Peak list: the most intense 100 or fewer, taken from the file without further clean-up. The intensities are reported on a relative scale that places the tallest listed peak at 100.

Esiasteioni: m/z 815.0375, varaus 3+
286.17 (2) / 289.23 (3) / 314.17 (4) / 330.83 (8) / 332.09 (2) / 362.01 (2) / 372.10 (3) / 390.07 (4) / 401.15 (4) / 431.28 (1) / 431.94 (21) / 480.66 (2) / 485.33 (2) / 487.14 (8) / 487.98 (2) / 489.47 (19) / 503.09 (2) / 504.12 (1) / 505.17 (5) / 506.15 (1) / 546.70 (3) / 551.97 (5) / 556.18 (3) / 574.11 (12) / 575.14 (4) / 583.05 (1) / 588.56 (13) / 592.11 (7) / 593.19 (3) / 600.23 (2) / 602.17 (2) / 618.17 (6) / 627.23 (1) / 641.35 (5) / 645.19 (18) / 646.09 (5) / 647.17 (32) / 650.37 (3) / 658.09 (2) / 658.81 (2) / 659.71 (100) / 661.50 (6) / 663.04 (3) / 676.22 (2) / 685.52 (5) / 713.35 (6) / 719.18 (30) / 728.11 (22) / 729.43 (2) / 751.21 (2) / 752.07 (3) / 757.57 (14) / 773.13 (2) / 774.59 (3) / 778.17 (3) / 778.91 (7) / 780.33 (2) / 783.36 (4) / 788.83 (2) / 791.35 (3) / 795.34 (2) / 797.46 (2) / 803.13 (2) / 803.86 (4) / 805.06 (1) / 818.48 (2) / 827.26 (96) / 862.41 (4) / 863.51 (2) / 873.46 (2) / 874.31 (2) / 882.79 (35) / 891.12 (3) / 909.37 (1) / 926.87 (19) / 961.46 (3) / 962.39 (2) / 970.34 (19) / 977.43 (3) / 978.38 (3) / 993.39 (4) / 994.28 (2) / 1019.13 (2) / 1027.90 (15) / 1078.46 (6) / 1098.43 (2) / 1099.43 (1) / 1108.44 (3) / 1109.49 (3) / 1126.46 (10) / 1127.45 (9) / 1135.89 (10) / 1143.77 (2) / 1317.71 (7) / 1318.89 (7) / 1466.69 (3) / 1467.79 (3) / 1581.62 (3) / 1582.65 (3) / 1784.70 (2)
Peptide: (ac)-MDTDSAQPTHPQDDSDK(tmt)QR, 0.99
Chemical formula: C95[13C]4H156N29[15N]O40S
Monoisotopic mass: 2442.0920 Da
Mass error: -0.6 ppm
Intensity explained: 72%
From protein: Uncharacterized protein (PAPYR_9609, A0ABQ8UC45)
Organism: Paratrimastix pyriformis
Assignments: [(289.23, "b2"), (330.83, "y3++"), (372.10, "b3-H2O"), (390.07, "b3"), (431.94, "y5++"), (487.14, "b4-H2O"), (487.98, "b4-H2O M+1"), (489.47, "y6++"), (505.17, "b4"), (506.15, "b4 M+1"), (574.11, "b5-H2O"), (575.14, "b5-H2O M+1"), (588.56, "y13-H2O+++"), (592.11, "b5"), (593.19, "b5 M+1"), (645.19, "b6-H2O"), (646.09, "b6-H2O M+1"), (647.17, "y15+++"), (659.71, "y9++"), (676.22, "b12++"), (719.18, "y17+++ or y10-H2O++"), (728.11, "y10++"), (757.57, "y18+++ or y4-H2O"), (827.26, "y12++"), (862.41, "y5"), (863.51, "y5 M+1"), (891.12, "y13++"), (926.87, "y14++"), (970.34, "y15++"), (977.43, "y6"), (1027.90, "y16++"), (1108.44, "b10-H2O"), (1109.49, "b10-H2O M+1"), (1126.46, "b10"), (1135.89, "y18++"), (1317.71, "y9"), (1466.69, "b13"), (1467.79, "b13 M+1"), (1581.62, "b14"), (1582.65, "b14 M+1")]

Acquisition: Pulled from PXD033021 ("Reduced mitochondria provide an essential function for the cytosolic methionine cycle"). Sample: Paratrimastix pyriformis. The sample: material: cells; tmt channels: differential centrifugation subcellular fractions (LOPIT). Proteolysis: trypsin. Instrument: Orbitrap Fusion (fragmentation by CID). Fragment masses are of low resolution, good to about 0.5 m/z.